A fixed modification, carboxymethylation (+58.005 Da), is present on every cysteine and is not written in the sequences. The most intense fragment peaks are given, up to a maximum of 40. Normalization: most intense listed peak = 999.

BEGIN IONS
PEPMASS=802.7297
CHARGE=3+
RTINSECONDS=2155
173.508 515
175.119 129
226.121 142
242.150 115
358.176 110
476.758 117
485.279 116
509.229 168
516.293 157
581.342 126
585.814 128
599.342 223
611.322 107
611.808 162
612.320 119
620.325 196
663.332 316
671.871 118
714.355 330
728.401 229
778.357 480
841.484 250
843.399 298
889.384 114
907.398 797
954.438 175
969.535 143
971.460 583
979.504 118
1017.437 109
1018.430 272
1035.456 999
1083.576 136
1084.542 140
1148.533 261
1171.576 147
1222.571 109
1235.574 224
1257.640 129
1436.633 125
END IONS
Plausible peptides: {"DKNKLEIQNSSIQEDM[Oxidation]NNLR selected as M+1": 0.99}
Modified residues: oxidation on M16
Explained intensity: 85%
Backbone bonds with an ion: 14 of 19
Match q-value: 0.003
Neutral mass: 2405.167 Da (M+1 peak)
Residues the ladder does not order: D1-N3, K4-L5, N17-L19
What each peak is: 175.12 = y1, 226.12 = b2-H2O, 242.15 = int. IQ, 358.18 = b3, 476.76 = b8-NH3(2+), 485.28 = b8(2+), 509.23 = y8-H2O(2+), 516.29 = y4, 581.34 = b5-H2O, 585.81 = b10(2+), 599.34 = b5, 620.33 = b11-H2O(2+), 663.33 = y5, 714.36 = y6-CH4SO, 728.40 = b6, 778.36 = y6, 841.48 = b7, 843.40 = y7-CH4SO, 889.38 = y7-H2O, 907.40 = y7, 969.54 = b8, 971.46 = y8-CH4SO, 1017.44 = y8-H2O, 1018.43 = y8-NH3, 1035.46 = y8, 1083.58 = b9, 1084.54 = y9-CH4SO, 1148.53 = y9, 1171.58 = y10-CH4SO, 1235.57 = y10, 1257.64 = b11, 1436.63 = y12

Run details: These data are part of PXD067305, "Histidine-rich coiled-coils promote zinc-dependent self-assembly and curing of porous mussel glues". The sample originates from Mytilus edulis. Proteins were proteolysed with trypsin. Source instrument: Orbitrap Fusion.